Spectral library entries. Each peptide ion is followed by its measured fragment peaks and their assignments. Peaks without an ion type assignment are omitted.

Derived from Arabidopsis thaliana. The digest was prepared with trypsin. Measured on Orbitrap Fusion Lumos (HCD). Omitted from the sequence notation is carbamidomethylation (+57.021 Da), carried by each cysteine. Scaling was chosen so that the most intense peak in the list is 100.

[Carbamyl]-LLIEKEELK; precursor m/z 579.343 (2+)
(129.1019 89.7)(a1) (130.0858 22.1)(y1-17) (147.1123 44.0)(y1) (157.0966 94.4)(b1) (260.1964 36.1)(y2) (270.1809 66.1)(b2) (383.2651 16.2)(b3) (444.7553 36.5)(y7(2+)) (501.2972 47.6)(y8(2+)) (518.2830 14.4)(y4)
(570.8289 27.7)(prec-17(2+)) (646.3768 29.8)(y5) (888.5024 100.0)(y7) (898.4813 17.3)(b7)
Estimated confidence: very likely, 85%

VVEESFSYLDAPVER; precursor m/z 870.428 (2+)
(171.1496 50.6)(a2) (175.1194 24.2)(y1) (199.1446 38.8)(b2) (201.1240 8.5)(int. VE-28) (229.1191 20.6)(int. VE) (259.0934 16.2)(int. EE) (300.1567 28.8)(int. LDA) (328.1881 14.7)(b3) (358.1635 11.4)(int. VEE) (400.2213 23.5)(y7(2+))
(445.1981 10.1)(int. VEES) (483.2576 11.7)(y4-17) (500.2847 40.2)(y4) (571.3226 100.0)(y5) (686.3499 35.3)(y6) (799.4337 33.9)(y7) (962.4985 34.0)(y8) (1049.5304 63.3)(y9) (1196.5988 32.4)(y10) (1283.6298 33.6)(y11)
(1412.6775 15.8)(y12) (1541.7172 20.8)(y13)
Estimated confidence: near certain, 99%

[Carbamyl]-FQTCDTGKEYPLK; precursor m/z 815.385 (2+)
(136.0755 27.6)(Y immonium) (147.1125 59.0)(y1) (163.0865 39.6)(a1) (191.0813 27.0)(b1) (260.1972 30.3)(y2) (319.1396 26.9)(b2) (357.2499 100.0)(y3) (377.1140 14.3)(int. TCD) (420.1892 12.1)(b3) (520.3151 40.5)(y4)
(649.3505 16.1)(y5) (656.3181 20.1)(y11(2+)) (711.3453 13.9)(y12-18(2+)) (711.8406 37.4)(y12-17(2+)) (834.4764 23.6)(y7) (935.5244 33.3)(y8) (1050.5460 29.8)(y9) (1110.4706 12.5)(b9) (1210.5804 36.3)(y10) (1311.6312 41.3)(y11)
(1312.6350 50.9)(y11 M+1)
Estimated confidence: very likely, 90%

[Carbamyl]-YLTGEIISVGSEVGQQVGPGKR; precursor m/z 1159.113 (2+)
(175.1182 19.4)(y1) (179.0811 8.1)(a1) (197.1276 4.8)(int. LT-18) (207.0757 23.0)(b1) (215.1382 6.9)(int. LT) (288.1190 28.4)(int. TGE) (320.1605 29.3)(b2) (401.2034 32.2)(int. LTGE) (403.1984 7.9)(b3-18) (421.2080 31.4)(b3)
(457.2888 11.6)(y4) (460.2190 30.7)(b4-18) (478.2301 12.2)(b4) (497.2803 4.7)(y5-17) (514.3065 33.4)(y5) (579.2819 5.6)(a5) (589.2649 7.0)(b5-18) (607.2742 70.9)(b5) (613.3772 8.9)(y6) (720.3591 30.4)(b6)
(741.4423 6.7)(y7) (742.8963 8.5)(y15(2+)) (799.4407 6.8)(y16(2+)) (833.4457 5.6)(b7) (926.5205 30.4)(y9) (999.5273 5.3)(y20(2+)) (1025.5903 19.1)(y10) (1137.6127 8.5)(y11-17) (1150.6005 6.9)(prec-17(2+)) (1154.6338 10.8)(y11)
(1241.6650 21.1)(y12) (1281.6589 9.0)(y13-17) (1298.6884 100.0)(y13) (1397.7574 29.5)(y14) (1467.7657 6.4)(y15-17) (1484.7904 84.2)(y15) (1597.8745 42.1)(y16) (1710.9578 13.0)(y17) (1897.0260 7.2)(y19)
Estimated confidence: very likely, 90%